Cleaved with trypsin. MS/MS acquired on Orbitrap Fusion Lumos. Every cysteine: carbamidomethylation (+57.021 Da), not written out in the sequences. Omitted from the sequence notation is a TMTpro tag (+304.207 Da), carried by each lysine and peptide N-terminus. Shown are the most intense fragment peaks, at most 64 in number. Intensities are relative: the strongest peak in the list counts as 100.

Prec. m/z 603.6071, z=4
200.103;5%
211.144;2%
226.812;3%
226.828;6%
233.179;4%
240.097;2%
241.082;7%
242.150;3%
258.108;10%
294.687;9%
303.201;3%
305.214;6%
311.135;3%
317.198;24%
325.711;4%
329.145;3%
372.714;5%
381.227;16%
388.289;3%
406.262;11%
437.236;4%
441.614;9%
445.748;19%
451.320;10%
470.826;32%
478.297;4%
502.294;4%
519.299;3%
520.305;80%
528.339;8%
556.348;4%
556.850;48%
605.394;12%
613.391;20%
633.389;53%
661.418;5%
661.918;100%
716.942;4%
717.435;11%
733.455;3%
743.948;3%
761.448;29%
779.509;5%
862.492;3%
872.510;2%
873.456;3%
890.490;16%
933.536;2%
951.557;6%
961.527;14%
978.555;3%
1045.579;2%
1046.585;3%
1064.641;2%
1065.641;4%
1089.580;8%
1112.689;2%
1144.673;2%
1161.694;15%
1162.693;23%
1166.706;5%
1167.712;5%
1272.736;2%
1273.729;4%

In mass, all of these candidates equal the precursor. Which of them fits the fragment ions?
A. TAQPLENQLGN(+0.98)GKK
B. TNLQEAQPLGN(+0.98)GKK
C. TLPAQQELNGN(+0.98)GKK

B = TNLQEAQPLGN(+0.98)GKK. Counting the matched b and y ions gives 7 for A, 15 for B and 6 for C.

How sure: secure, 99%
Fragment ions:
| m/z | ion |
|---|---|
| 451.320 | y1 |
| 470.826 | y3 2+ |
| 528.339 | y4 2+ |
| 1112.689 | y5 |
| 556.850 | y5 2+ |
| 613.391 | y6 2+ |
| 661.918 | y7 2+ |
| 441.614 | y7 3+ |
| 406.262 | b1 |
| 520.305 | b2 |
| 633.389 | b3 |
| 761.448 | b4 |
| 890.490 | b5 |
| 961.527 | b6 |
| 1089.580 | b7 |
| 717.435 | y8-NH3 2+ |
| 502.294 | b2-H2O |
| 873.456 | b5-NH3 |
| 605.394 | a3 |
| 733.455 | a4 |
| 862.492 | a5 |
| 933.536 | a6 |
| 200.103 | int AQ |
| 211.144 | int PL |
| 240.097 | int QE-H2O |
| 242.150 | int LQ |
| 258.108 | int QE |
| 311.135 | int QEA-H2O |
| 329.145 | int QEA |
| 872.510 | int PLGN(+0.98)GK |
| 305.214 | whole tag |